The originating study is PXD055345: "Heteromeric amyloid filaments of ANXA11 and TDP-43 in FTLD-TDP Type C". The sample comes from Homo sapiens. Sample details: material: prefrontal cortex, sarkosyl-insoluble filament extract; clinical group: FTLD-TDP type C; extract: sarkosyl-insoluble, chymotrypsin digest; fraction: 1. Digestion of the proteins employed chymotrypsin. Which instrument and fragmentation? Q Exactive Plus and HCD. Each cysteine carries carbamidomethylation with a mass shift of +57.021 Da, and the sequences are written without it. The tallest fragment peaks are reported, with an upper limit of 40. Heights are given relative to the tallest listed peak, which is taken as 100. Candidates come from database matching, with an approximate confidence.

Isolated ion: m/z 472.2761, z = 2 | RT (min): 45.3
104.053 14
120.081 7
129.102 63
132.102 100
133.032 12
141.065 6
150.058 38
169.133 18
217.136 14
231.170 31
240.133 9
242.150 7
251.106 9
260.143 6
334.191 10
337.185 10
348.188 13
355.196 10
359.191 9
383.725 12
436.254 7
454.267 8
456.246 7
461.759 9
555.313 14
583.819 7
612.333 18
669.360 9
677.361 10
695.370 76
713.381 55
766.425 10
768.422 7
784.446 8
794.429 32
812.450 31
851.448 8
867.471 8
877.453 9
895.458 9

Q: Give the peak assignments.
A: y1 = 132.10; y2 = 231.17; b7-H2O++ = 348.19; PVGT internal = 355.20; b3 = 359.19; PVGTV internal = 454.27; b4 = 456.25; b5 = 555.31; b6 = 612.33; b7-H2O = 695.37; b7 = 713.38; b8 = 812.45

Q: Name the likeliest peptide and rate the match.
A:
1. KTEPVGTVL (99%)

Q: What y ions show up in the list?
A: y1 and y2.

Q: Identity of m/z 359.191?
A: The ion at m/z 359.191 is b3, corresponding to the first 3 residues (KTE), charge 1+.